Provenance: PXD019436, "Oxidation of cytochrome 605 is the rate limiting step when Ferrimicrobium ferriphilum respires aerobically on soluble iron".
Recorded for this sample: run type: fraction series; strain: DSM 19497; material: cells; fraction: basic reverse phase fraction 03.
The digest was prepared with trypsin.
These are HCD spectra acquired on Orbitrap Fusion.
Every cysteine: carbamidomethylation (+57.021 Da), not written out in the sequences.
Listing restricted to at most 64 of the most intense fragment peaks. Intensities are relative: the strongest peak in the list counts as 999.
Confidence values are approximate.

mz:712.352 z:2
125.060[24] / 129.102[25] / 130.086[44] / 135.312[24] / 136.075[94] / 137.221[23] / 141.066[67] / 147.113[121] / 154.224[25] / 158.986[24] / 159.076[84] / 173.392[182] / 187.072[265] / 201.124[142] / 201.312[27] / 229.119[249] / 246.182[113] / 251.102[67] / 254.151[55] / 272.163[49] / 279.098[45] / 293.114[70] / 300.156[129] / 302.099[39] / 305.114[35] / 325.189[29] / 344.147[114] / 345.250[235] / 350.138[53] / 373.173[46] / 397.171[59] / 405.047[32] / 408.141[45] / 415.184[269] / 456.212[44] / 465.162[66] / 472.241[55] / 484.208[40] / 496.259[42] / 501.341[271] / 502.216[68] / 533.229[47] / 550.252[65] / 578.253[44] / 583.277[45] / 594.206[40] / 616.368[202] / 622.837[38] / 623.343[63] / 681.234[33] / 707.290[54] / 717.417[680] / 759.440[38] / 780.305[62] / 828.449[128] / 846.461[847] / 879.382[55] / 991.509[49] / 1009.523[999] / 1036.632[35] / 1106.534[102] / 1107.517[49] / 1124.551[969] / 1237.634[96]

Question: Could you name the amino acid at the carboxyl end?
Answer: The residue is lysine (K).

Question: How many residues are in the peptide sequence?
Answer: Length: 13 residues.

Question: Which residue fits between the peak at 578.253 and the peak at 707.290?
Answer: The gap comes to 129.037. The residue that fits is glutamate (E), residue mass 129.043.

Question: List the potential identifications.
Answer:
1. ADLDYETDGVVVK: 99%

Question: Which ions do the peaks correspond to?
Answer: 147.113 y1+, 246.182 y2+, 345.250 y3+, 501.341 y5+, 616.368 y6+, 717.417 y7+, 846.461 y8+, 1009.523 y9+, 1124.551 y10+, 1237.634 y11+, 187.072 b2+, 300.156 b3+, 415.184 b4+, 578.253 b5+, 707.290 b6+, 129.102 y1-H2O+, 130.086 y1-NH3+, 828.449 y8-H2O+, 991.509 y9-H2O+, 496.259 y9-H2O++, 1106.534 y10-H2O+, 1107.517 y10-NH3+, 397.171 b4-H2O+, 159.076 a2+, 272.163 a3+, 550.252 a5+, 201.124 DL-CO internal, 229.119 DL internal, 251.102 DY-CO internal, 279.098 DY internal, 293.114 YE internal, 344.147 DLD internal, 373.173 TDGV internal, 408.141 DYE internal, 136.075 Imm-Y

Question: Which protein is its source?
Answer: DNA ligase (ligA, A0A0D8FYL9), residues 264 to 276.

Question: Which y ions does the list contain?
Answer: y1, y2, y3, y5, y6, y7, y8, y9, y10 and y11.

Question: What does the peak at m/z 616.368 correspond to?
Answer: The ion at m/z 616.368 is y6+, corresponding to the last 6 residues (DGVVVK), charge 1+.

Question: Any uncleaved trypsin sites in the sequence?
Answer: None.